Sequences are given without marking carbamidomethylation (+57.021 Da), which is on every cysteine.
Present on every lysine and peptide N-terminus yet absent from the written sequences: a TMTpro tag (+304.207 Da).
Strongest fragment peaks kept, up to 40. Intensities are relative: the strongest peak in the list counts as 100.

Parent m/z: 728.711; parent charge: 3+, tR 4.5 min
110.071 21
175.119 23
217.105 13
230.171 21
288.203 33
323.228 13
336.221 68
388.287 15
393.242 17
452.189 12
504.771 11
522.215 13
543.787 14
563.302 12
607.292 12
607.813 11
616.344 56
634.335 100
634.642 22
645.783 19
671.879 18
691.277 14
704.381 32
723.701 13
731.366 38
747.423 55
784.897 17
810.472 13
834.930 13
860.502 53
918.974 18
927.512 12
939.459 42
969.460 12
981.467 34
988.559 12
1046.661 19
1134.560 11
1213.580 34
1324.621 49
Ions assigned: b3 634.335, y5 616.344, b4 747.423, b5 860.502, y11 1324.621, y8 939.459, y6 731.366, y2 288.203, y1 175.119, immonium H 110.071, b11(2+) 784.897, HADQ internal 452.189, b6 988.559
Suggested sequence: AEELIQQEHADQAEIR [99%]
Mods: only the fixed ones | Calculated mass: 2183.1143 Da | Bond coverage: 9 of 15 | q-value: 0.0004 | Measured neutral mass: 2183.111 Da

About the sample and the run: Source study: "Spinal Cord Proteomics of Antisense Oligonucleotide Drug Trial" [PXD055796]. The analysed material came from Homo sapiens. Post-mortem spinal cord tissue from C9orf72 ALS patients treated with the antisense oligonucleotide BIIB078, untreated C9orf72 ALS cases and controls was profiled by global proteomics to assess target engagement and proteome changes. Samples were TMT-multiplexed in two batches, each fractionated offline by high-pH reversed-phase chromatography. The sample: run type: fraction series; material: spinal cord tissue; extract: high-pH reversed-phase peptide fraction; fraction: 28. Cleavage enzyme: trypsin. How were the spectra acquired? On Orbitrap Astral, using HCD.